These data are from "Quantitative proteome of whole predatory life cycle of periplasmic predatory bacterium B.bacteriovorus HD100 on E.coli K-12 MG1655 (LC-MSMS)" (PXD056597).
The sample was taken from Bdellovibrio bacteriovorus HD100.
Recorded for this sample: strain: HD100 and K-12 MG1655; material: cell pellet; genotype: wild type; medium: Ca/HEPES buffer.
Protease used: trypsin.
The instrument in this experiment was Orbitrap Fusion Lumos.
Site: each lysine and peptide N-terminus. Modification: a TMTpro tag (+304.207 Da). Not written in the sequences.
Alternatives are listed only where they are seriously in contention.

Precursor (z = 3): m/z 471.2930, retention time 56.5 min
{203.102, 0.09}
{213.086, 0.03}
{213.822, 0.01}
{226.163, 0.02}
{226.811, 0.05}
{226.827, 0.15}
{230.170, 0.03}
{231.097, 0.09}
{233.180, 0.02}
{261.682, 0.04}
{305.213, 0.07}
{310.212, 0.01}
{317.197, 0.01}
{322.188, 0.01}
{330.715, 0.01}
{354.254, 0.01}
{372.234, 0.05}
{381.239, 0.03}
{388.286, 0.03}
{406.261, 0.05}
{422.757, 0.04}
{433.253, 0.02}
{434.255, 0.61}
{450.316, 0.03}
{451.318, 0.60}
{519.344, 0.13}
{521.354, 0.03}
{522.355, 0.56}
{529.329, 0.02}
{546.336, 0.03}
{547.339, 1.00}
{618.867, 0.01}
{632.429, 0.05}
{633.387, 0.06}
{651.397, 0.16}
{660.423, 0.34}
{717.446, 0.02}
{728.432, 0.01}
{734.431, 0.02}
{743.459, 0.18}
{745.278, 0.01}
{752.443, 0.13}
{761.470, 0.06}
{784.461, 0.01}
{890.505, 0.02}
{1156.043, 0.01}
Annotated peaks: internal-TE-CO 203.102, internal-TE-H2O 213.086, y1(2+) 226.163, internal-TE 231.097, y2(2+) 261.682, intact tag 305.213, y3-H2O(2+) 317.197, a1 406.261, b1 434.255, y1 451.318, a2 519.344, y2 522.355, b2-H2O 529.329, b2 547.339, a3 632.429, y3-H2O 633.387, y3 651.397, b3 660.423, y4-H2O 734.431, b4-H2O 743.459, y4 752.443, b4 761.470, b5 890.505
Best match: EIITEAK
Est. probability: 0.99
PTMs: only the fixed ones
Formula: C51[13C]14H112N10[15N]4O19
Calculated mass: 1410.8579 Da
Backbone bonds with an ion: 6 of 6
Neutral mass: 1410.857 Da